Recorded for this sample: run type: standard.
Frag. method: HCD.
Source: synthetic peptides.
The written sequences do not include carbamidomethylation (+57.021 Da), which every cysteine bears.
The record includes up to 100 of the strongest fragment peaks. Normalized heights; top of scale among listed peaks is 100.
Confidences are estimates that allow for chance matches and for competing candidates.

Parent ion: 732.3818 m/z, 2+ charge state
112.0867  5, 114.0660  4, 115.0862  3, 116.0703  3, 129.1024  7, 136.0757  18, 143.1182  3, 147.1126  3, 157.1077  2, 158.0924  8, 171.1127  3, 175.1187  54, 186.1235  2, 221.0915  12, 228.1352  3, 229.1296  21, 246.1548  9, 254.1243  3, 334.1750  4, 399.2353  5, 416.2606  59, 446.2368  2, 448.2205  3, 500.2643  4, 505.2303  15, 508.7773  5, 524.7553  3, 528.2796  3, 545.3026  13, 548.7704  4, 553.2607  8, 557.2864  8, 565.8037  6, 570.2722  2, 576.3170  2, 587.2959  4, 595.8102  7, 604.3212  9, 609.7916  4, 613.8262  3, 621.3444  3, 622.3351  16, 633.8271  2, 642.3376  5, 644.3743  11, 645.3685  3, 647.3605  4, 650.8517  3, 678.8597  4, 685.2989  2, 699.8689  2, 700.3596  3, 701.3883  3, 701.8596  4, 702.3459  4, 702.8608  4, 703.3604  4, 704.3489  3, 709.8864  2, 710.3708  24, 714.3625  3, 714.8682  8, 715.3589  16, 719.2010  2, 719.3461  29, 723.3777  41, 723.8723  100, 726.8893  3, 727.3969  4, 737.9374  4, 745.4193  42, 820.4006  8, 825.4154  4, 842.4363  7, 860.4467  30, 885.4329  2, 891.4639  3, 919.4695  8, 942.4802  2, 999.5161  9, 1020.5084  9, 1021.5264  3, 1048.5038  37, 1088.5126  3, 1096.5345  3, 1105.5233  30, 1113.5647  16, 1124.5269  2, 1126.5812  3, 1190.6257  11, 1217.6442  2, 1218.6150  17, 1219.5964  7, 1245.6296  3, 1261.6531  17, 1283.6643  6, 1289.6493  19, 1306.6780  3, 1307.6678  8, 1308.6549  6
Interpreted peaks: {"y1": 175.1187, "y2": 246.1548, "y4": 416.2606, "y5": 545.3026, "y6": 644.3743, "y7": 745.4193, "y8": 860.4467, "y9(2+)": 508.7773, "y10(2+)": 565.8037, "y11(2+)": 622.3351, "y12(2+)": 650.8517, "b2": 221.0915, "b3": 334.1750, "b4": 448.2205, "b5": 604.3212, "b6": 719.3461, "b7": 820.4006, "b8": 919.4695, "b9": 1048.5038, "b9(2+)": 524.7553, "b10": 1105.5233, "b10(2+)": 553.2607, "b11": 1218.6150, "b12": 1289.6493, "y1-H2O": 157.1077, "y1-NH3": 158.0924, "y2-NH3": 229.1296, "y4-NH3": 399.2353, "y5-NH3": 528.2796, "y8-H2O": 842.4363, "y9-NH3": 999.5161, "y9-NH3(2+)": 500.2643, "y10-NH3": 1113.5647, "y10-NH3(2+)": 557.2864, "y11-NH3(2+)": 613.8262, "y12-NH3": 1283.6643, "y12-NH3(2+)": 642.3376, "b5-NH3": 587.2959, "b10-NH3": 1088.5126, "a8": 891.4639, "a9": 1020.5084, "a12": 1261.6531, "precursor-H2O(2+)": 723.3777, "precursor-NH3(2+)": 723.8723, "int(GL-CO)": 143.1182, "int(GL)": 171.1127, "int(LN)": 228.1352, "Imm-R-NH3": 112.0867, "Imm-Y": 136.0757}
Call: YGLNRDTVEGIAR
Confidence: very high, 99%
Close rivals: none
Molecular formula: C62H102N20O21; Intensity explained: 76%